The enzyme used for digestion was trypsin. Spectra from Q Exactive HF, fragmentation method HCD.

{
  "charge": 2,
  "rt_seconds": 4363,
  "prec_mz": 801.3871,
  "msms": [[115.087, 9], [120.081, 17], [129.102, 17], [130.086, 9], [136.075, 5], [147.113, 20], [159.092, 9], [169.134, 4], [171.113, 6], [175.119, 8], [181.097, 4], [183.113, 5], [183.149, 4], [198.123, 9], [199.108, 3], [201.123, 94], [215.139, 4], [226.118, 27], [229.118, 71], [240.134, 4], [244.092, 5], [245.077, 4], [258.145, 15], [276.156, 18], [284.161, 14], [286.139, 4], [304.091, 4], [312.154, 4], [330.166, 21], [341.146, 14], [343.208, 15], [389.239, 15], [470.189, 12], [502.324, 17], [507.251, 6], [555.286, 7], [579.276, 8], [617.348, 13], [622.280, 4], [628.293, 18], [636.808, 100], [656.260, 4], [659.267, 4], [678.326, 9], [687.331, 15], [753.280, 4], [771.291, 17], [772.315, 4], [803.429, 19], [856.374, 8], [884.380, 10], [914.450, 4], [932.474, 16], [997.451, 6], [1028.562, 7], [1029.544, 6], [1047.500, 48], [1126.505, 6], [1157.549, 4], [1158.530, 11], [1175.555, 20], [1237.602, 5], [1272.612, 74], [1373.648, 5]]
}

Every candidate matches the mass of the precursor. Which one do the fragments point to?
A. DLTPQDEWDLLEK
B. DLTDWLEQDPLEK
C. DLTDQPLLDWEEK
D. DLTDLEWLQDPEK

It is A, DLTPQDEWDLLEK. Matched b and y ions per candidate: 15 for A, 9 for B, 10 for C and 8 for D.

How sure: 99%
Identified fragments:
- y10^2+, 636.81
- a2, 201.12
- y10, 1272.61
- b2, 229.12
- y8, 1047.50
- internal PQ, 226.12
- b3, 330.17
- y9, 1175.56
- y1, 147.11
- y6, 803.43
- y10-NH3^2+, 628.29
- y2, 276.16
- y4, 502.32
- y1-H2O, 129.10
- internal PQDEWD, 771.29
- y7, 932.47
- y3, 389.24
- y11^2+, 687.33
- y2-H2O, 258.15
- internal PQD, 341.15
- y5, 617.35
- internal PQDE, 470.19
- y9-NH3, 1158.53
- y11-H2O^2+, 678.33
- W immonium, 159.09
- y1-NH3, 130.09
- internal PQ-CO, 198.12
- y9-H2O^2+, 579.28
- internal TP-CO, 171.11
- internal QD, 244.09
- y11, 1373.65
- internal LT, 215.14
- y9-H2O, 1157.55
- internal TP-H2O, 181.10
- b3-H2O, 312.15
- internal DE, 245.08
- internal TP, 199.11